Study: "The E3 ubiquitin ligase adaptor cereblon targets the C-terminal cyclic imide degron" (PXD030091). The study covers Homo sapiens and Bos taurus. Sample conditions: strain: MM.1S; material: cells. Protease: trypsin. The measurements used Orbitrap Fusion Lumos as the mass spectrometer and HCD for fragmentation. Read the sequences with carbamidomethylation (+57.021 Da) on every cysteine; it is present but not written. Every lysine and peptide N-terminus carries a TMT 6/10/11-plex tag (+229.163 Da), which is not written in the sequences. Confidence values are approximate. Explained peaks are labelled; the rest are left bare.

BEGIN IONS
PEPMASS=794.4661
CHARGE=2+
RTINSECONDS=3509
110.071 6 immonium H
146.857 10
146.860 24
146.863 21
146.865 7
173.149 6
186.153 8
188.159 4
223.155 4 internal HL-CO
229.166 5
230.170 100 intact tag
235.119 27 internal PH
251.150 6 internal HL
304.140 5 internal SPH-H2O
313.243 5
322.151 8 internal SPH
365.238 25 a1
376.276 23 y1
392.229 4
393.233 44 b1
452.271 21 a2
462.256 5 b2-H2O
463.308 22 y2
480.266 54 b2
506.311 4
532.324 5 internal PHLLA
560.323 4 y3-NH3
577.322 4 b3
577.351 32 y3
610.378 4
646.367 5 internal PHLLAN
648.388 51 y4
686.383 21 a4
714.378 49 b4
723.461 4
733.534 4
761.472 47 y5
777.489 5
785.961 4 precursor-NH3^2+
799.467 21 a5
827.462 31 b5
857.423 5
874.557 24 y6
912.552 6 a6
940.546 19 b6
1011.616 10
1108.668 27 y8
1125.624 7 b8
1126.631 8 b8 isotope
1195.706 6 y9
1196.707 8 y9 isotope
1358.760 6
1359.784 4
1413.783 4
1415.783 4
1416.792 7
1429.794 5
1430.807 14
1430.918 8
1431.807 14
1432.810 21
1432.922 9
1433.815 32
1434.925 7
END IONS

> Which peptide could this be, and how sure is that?
#1 YSPHLLANSK	almost certain